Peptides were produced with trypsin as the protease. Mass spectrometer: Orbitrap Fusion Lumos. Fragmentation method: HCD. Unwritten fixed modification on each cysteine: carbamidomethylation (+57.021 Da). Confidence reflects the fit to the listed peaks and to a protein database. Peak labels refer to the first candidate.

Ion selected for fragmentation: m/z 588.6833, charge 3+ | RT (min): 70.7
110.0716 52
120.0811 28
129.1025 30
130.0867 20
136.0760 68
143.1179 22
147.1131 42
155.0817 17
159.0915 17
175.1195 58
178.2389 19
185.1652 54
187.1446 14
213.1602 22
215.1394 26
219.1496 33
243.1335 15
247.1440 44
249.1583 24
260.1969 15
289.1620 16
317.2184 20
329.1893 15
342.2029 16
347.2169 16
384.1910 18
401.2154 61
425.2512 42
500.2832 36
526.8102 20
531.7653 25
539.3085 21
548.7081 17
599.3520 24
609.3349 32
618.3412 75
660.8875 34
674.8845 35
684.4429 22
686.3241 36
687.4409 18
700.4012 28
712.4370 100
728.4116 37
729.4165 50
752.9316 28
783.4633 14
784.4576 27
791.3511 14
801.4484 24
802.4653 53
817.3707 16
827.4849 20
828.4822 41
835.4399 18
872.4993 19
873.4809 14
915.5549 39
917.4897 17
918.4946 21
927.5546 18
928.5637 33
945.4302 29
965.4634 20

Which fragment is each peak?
[(110.0716, "H immonium"), (129.1025, "y1-H2O"), (130.0867, "y1-NH3"), (147.1131, "y1"), (260.1969, "y2"), (317.2184, "y3"), (342.2029, "int(EVL)"), (425.2512, "b7++"), (500.2832, "b4"), (526.8102, "y10++"), (539.3085, "b9++"), (599.3520, "b5"), (609.3349, "b11-H2O++"), (618.3412, "b11++"), (674.8845, "b12++"), (684.4429, "a6"), (687.4409, "y7"), (712.4370, "b6"), (752.9316, "b14++"), (784.4576, "y8-H2O"), (802.4653, "y8"), (915.5549, "y9")]

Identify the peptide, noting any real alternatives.
RLTEVLHLDTGIVGIK (prob. 99%)

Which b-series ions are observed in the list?
b4, b5, b6, b7, b9, b11, b12 and b14.

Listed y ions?
y1, y2, y3, y7, y8, y9 and y10.

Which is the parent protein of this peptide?
ArCR (Moth_1866, Q2RHC3), residues 12 to 27; number of other genes with the same peptide: 1.

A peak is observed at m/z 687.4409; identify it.
The peak at m/z 687.4409 belongs to y7, i.e. the last 7 residues (TGIVGIK), charge 1+.